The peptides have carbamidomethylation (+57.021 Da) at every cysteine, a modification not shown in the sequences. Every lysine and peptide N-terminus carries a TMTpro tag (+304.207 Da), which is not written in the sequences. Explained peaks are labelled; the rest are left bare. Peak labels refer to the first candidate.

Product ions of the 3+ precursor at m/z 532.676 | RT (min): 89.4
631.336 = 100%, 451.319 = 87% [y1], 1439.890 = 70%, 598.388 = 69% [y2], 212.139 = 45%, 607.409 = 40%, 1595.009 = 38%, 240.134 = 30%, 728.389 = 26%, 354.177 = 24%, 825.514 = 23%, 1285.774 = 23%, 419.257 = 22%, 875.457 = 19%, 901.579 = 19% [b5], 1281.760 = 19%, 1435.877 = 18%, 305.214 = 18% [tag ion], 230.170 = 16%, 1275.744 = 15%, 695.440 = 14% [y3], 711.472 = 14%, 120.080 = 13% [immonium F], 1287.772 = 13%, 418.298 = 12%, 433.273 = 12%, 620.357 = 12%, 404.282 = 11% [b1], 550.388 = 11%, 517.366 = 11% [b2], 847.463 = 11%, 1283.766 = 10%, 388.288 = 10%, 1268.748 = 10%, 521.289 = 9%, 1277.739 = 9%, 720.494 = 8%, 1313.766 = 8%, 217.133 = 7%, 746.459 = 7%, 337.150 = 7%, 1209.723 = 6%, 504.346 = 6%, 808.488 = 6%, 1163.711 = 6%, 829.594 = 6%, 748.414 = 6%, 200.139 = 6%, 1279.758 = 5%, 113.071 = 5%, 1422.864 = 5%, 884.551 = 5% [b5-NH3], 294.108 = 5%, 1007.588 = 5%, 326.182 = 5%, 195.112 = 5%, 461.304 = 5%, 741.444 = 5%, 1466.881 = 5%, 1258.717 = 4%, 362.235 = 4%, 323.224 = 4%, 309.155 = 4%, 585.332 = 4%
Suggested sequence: VLIRDPFK (confidence 99%)
Modified residues: only the fixed ones
Molecular formula: C63[13C]14H128N14[15N]4O17
Monoisotopic mass: 1595.0056 Da
Bonds covered: 5 of 7
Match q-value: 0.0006
Taxon: Mus musculus
Order not shown by the fragments: I3-D5
Probable second peptide in the scan: GGPDPFLGVK, 3+, precursor 532.32. Ions: b2 = 419.257, y2 = 550.388, y3 = 607.409, b4 = 631.336, y4 = 720.494, b5 = 728.389, b6 = 875.457

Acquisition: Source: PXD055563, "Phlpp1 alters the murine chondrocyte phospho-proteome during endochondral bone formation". The sample was sourced from Mus musculus. Sample details: material: chondrocytes; extract: total protein (unenriched); fraction: 10. Peptides were produced with trypsin as the protease. Tandem mass spectra were obtained on Orbitrap Fusion Lumos.